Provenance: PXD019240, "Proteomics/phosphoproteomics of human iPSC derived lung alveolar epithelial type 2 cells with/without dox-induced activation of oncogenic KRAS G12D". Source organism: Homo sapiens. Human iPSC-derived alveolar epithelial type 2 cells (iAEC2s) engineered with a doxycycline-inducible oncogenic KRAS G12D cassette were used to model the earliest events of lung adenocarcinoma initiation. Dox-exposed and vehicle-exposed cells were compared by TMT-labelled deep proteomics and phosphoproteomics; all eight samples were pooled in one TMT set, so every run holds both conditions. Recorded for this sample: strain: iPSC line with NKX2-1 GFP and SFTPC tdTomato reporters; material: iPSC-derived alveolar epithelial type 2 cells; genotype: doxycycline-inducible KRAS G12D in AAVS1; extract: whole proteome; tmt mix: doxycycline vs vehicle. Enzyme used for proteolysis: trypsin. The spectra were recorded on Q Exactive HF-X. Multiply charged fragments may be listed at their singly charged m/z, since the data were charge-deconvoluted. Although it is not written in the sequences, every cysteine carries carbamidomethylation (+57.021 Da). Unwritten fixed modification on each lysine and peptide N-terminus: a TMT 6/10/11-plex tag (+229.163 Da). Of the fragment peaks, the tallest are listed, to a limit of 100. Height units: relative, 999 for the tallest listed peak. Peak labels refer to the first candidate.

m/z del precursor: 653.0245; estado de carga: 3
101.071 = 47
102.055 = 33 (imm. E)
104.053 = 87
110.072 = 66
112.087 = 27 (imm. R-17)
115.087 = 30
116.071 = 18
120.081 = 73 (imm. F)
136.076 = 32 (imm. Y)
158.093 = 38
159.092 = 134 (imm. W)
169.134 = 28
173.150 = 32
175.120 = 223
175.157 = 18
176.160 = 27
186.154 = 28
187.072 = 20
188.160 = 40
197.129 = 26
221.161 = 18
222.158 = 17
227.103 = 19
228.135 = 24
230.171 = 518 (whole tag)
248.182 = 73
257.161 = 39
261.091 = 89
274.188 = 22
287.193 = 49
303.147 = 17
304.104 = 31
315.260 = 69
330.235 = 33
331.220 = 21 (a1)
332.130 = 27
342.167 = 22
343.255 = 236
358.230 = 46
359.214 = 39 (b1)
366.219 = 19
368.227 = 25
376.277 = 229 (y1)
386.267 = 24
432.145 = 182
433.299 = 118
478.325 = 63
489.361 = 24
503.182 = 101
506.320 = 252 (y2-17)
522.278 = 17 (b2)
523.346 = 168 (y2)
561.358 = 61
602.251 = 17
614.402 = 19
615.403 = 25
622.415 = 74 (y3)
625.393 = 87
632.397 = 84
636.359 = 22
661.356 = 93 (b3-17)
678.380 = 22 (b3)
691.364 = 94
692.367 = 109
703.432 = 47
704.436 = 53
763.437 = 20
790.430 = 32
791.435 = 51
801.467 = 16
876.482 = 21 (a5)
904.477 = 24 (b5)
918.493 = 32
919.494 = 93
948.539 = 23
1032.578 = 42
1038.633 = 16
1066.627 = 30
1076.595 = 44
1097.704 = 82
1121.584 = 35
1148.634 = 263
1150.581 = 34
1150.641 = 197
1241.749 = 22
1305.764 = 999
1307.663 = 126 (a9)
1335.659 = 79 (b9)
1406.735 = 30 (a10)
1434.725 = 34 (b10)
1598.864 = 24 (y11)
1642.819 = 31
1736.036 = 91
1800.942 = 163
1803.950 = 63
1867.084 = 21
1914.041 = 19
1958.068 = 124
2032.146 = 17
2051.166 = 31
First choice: EYRPETGSWVFK (prob. 0.99)
Mods: only the fixed ones
Elemental formula: C86[13C]8H139N19[15N]2O24
Mass error: +0.3 ppm
Cleavages seen: 7 of 11
Source protein: Nuclear pore complex protein Nup98-Nup96 (NUP98, P52948)
Residues: 865-876
Taxon: Homo sapiens
Measured neutral mass: 1956.052 Da